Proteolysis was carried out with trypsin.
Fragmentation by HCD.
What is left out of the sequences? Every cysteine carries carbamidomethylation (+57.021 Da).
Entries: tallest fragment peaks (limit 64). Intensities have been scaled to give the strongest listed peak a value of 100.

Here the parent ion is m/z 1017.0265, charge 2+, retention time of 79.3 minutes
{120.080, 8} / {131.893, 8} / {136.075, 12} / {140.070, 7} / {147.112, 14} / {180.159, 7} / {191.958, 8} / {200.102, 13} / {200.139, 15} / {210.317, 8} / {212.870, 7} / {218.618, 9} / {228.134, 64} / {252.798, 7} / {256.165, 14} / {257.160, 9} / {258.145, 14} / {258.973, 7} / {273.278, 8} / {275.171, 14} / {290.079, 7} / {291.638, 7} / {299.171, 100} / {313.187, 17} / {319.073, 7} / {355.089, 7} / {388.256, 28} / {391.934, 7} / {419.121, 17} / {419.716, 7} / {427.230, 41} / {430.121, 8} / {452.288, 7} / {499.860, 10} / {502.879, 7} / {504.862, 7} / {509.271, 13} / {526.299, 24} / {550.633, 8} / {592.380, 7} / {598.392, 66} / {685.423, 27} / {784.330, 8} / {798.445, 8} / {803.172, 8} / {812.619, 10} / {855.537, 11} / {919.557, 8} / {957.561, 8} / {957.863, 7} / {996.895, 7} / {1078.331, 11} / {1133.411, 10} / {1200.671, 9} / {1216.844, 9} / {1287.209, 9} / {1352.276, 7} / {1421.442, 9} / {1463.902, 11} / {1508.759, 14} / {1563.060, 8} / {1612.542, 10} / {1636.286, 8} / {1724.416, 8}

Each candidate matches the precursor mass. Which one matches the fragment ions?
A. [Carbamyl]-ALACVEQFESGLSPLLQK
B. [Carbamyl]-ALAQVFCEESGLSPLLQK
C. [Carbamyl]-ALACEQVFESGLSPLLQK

Candidate B: [Carbamyl]-ALAQVFCEESGLSPLLQK.

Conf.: 99%
Marked peaks:
120.08 immonium F
147.11 y1
200.10 int. AQ
200.14 a2
228.13 b2
257.16 y2-H2O
258.15 y2-NH3
275.17 y2
290.08 int. CE
299.17 b3
313.19 int. LAQ
388.26 y3
419.12 int. CEE
427.23 b4
452.29 int. PLLQ
509.27 b5-NH3
526.30 b5
598.39 y5
685.42 y6
855.54 y8